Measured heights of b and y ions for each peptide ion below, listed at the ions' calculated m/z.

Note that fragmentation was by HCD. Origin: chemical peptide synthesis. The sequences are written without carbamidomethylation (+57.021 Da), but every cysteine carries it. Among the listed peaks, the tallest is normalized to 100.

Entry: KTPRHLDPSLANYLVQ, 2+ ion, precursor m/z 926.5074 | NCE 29
147.076	32	y1
230.150	3	b2
246.145	29	y2
359.229	4	y3
516.783	1	b9²⁺
522.292	3	y4
573.325	5	b10²⁺
608.844	13	b11²⁺
620.363	4	b5
636.335	1	y5
665.865	49	b12²⁺
707.372	1	y6
747.397	89	b13²⁺
803.939	100	b14²⁺
811.936	8	y14²⁺
848.474	94	b7
853.473	74	b15²⁺
862.460	3	y15²⁺
1004.541	16	y9
1032.558	2	b9
1119.568	1	y10
1145.643	6	b10
1216.680	7	b11
1330.723	5	b12
1493.786	3	b13
1606.870	2	b14

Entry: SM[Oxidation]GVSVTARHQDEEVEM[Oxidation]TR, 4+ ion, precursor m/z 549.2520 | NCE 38
175.119	52	y1
212.105	3	y3²⁺
235.075	44	b2
276.167	29	y2
292.096	25	b3
391.165	5	b4
423.202	47	y3
552.245	100	y4
577.265	20	b6
601.948	4	y15³⁺
651.313	51	y5
758.844	18	y12²⁺
780.356	16	y6
809.368	63	y13²⁺
858.902	6	y14²⁺
902.418	53	y15²⁺
909.398	15	y7

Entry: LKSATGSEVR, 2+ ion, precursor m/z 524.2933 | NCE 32
175.119	3	y1
242.186	16	b2
274.187	7	y2
467.751	17	y9²⁺
547.283	6	y5
648.331	12	y6
719.368	15	y7
806.400	100	y8

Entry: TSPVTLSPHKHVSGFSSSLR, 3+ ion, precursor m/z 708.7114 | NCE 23
175.119	7	y1
189.087	14	b2
538.778	14	y10²⁺
642.857	94	b12²⁺
686.372	29	b7
686.373	29	b13²⁺
719.881	48	y13²⁺
753.389	12	y7
763.397	70	y14²⁺
819.939	32	y15²⁺
840.421	88	y8
870.463	100	y16²⁺
919.997	32	y17²⁺
920.484	33	b9
968.524	98	y18²⁺
975.508	10	b19²⁺

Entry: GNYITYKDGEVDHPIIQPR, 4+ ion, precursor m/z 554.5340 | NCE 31
172.072	30	b2
175.119	6	y1
272.172	5	y2
335.135	17	b3
362.229	32	y6²⁺
400.230	7	y3
430.759	12	y7²⁺
488.272	3	y8²⁺
501.935	16	y13³⁺
513.314	13	y4
537.806	5	y9²⁺
549.267	3	b5
556.290	15	y14³⁺
589.972	100	y15³⁺
602.328	2	y10²⁺
626.398	8	y5
627.667	50	y16³⁺
630.838	19	y11²⁺
682.021	36	y17³⁺
688.352	51	y12²⁺
723.451	55	y6
752.399	51	y13²⁺
833.931	15	y14²⁺
860.510	2	y7
884.455	18	y15²⁺